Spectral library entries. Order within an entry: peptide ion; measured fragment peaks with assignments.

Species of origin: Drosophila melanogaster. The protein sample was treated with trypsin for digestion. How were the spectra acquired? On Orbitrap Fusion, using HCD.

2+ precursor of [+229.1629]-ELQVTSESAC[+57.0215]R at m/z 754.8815
> '112.087': 12 [imm R-NH3]
> '116.070': 7
> '133.043': 21 [imm C(cam)]
> '158.092': 15 [y(1)-NH3]
> '173.149': 5
> '175.119': 52 [y(1)]
> '176.159': 6
> '186.153': 6
> '188.159': 7
> '203.059': 7
> '217.082': 6 [internal-SE]
> '230.170': 66 [intact tag]
> '232.075': 8 [internal-AC[+57.0215]]
> '242.150': 12 [internal-LQ]
> '275.117': 5
> '286.103': 6
> '300.681': 6
> '318.123': 38 [y(2)-NH3]
> '331.217': 44 [a(1)]
> '335.149': 9 [y(2)]
> '359.212': 82 [b(1)]
> '389.160': 9 [y(3)-NH3]
> '400.739': 6
> '406.187': 7 [y(3)]
> '435.250': 6
> '444.301': 15 [a(2)]
> '472.296': 44 [b(2)]
> '476.192': 9 [y(4)-NH3]
> '489.323': 8
> '493.218': 43 [y(4)]
> '572.360': 16 [a(3)]
> '600.355': 83 [b(3)]
> '622.260': 7 [y(5)]
> '671.428': 10 [a(4)]
> '699.423': 44 [b(4)]
> '709.293': 15 [y(6)]
> '709.376': 7
> '732.868': 6
> '745.876': 11 [parent-H2O 2+]
> '782.461': 5 [b(5)-H2O]
> '800.471': 25 [b(5)]
> '810.340': 33 [y(7)]
> '869.492': 11 [b(6)-H2O]
> '887.503': 12 [b(6)]
> '909.408': 30 [y(8)]
> '988.551': 7 [a(7)]
> '998.536': 7 [b(7)-H2O]
> '1016.545': 19 [b(7)]
> '1019.456': 6 [y(9)-H2O]
> '1020.440': 9 [y(9)-NH3]
> '1037.467': 32 [y(9)]
> '1085.568': 8 [b(8)-H2O]
> '1103.577': 16 [b(8)]
> '1150.551': 52 [y(10)]
> '1156.603': 5 [b(9)-H2O]
> '1174.613': 5 [b(9)]
> '1279.592': 19
> '1306.605': 5
> '1332.619': 8
> '1333.606': 14
> '1335.626': 6
> '1336.617': 9
> '1350.630': 100
> '1353.639': 59
Confidence: high, 99%

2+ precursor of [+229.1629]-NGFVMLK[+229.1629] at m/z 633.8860
> '110.071': 44
> '120.080': 9 [imm F]
> '136.076': 61
> '141.102': 9
> '158.092': 6
> '159.133': 4
> '172.071': 10
> '173.149': 8
> '175.119': 18
> '176.159': 10
> '188.159': 12
> '223.154': 6
> '227.956': 15
> '227.967': 10
> '230.160': 6
> '230.170': 100 [intact tag]
> '240.133': 7
> '251.149': 9
> '271.175': 4
> '288.202': 10
> '304.164': 7 [internal-GFV]
> '316.217': 13 [a(1)]
> '319.209': 5
> '329.237': 5
> '331.217': 9
> '344.212': 15 [b(1)]
> '364.234': 5
> '376.275': 39 [y(1)]
> '387.269': 14
> '401.235': 18 [b(2)]
> '444.301': 5
> '489.360': 24 [y(2)]
> '500.353': 12
> '520.308': 22 [a(3)]
> '548.304': 42 [b(3)]
> '574.372': 5
> '619.374': 10 [a(4)]
> '620.400': 36 [y(3)]
> '625.370': 7 [parent-NH3 2+]
> '637.411': 15
> '646.360': 52
> '647.369': 62 [b(4)]
> '719.466': 14 [y(4)]
> '750.413': 5 [a(5)]
> '750.496': 6
> '778.413': 35 [b(5)]
> '809.420': 7
> '851.541': 5
> '866.538': 6 [y(5)]
> '891.490': 15 [b(6)]
> '908.521': 5
> '909.503': 6
> '923.469': 5
> '923.554': 18 [y(6)]
> '924.466': 11
> '938.575': 8
> '939.575': 11
> '1037.599': 8
> '1067.610': 7
> '1091.611': 6
> '1095.914': 5
> '1108.639': 45
> '1111.642': 9
> '1112.643': 25
Confidence: high, 99%

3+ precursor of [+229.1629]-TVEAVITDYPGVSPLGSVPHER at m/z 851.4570
> '110.071': 17 [imm H]
> '111.244': 10
> '114.691': 10
> '115.907': 11
> '120.081': 15
> '136.076': 80 [imm Y]
> '143.118': 16
> '173.849': 10
> '175.119': 41 [y(1)]
> '183.149': 19
> '185.092': 12 [internal-SP]
> '217.082': 14 [internal-TD]
> '223.150': 11
> '227.961': 81
> '230.170': 40 [intact tag]
> '230.178': 14
> '234.469': 12
> '240.541': 11
> '264.498': 10
> '268.166': 12 [internal-PLG]
> '270.604': 13
> '278.798': 12
> '331.217': 19 [b(1)]
> '341.181': 13 [internal-PGVS]
> '359.212': 21
> '376.275': 22
> '380.879': 11
> '538.273': 19 [y(4)]
> '559.327': 22 [b(3)]
> '574.302': 24
> '593.753': 13
> '598.071': 11
> '601.404': 10
> '630.367': 42 [b(4)]
> '729.434': 100 [b(5)]
> '781.394': 41 [y(7)]
> '785.444': 13
> '787.488': 16
> '842.520': 37 [b(6)]
> '894.480': 13 [y(8)]
> '930.525': 16
> '991.530': 64 [y(9)]
> '1058.594': 60 [b(8)]
> '1078.562': 34 [y(10)]
> '1094.731': 13
> '1221.672': 13
> '1234.649': 17 [y(12)]
> '1331.706': 39 [y(13)]
> '1341.519': 12
> '1491.465': 19
> '1496.529': 12
> '1543.787': 16
> '2063.217': 13
> '2311.706': 13
> '2438.172': 14
> '2552.633': 13
Confidence: high, 99%